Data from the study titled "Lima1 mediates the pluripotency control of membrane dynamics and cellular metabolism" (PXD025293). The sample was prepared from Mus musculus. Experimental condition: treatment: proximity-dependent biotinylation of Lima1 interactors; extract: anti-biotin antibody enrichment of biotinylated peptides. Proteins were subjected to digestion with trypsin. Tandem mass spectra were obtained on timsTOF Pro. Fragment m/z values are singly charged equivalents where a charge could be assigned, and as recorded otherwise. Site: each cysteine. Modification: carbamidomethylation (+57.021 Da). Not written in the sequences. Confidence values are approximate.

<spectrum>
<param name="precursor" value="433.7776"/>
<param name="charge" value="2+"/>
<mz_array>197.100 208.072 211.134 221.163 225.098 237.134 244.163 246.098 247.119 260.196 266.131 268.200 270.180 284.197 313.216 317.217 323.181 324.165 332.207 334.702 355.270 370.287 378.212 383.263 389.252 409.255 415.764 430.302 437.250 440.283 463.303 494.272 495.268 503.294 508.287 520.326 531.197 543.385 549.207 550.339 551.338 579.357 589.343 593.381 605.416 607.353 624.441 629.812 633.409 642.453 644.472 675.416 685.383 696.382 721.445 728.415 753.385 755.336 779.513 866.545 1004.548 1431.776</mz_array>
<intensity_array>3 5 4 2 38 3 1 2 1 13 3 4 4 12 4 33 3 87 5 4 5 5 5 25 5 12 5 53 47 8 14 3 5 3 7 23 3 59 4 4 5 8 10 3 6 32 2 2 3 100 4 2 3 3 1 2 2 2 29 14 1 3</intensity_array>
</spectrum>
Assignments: a2 = 197.100; b2 = 225.098; int HV = 237.134; y2 = 260.196; int IIG = 284.197; y6-NH3^2 = 313.216; y3 = 317.217; b3 = 324.165; int VIIG = 383.263; a4 = 409.255; y4 = 430.302; b4 = 437.250; int HVII = 463.303; y5 = 543.385; b5 = 550.339; a6 = 579.357; b6-H2O = 589.343; b6 = 607.353; y6 = 642.453; y7 = 779.513; prec = 866.545
Ranking: {"SHVIIGLK": "confident"}
Chemical formula: C40H71N11O10
Calculated monoisotopic mass: 865.5385 Da
Precursor error: +2.4 ppm
Bond coverage: 6 of 7
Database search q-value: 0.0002
Species: Mus musculus
Observed mass: 865.541 Da
Cleavage: one end was not made by the enzyme
Order not shown by the fragments: L7-K8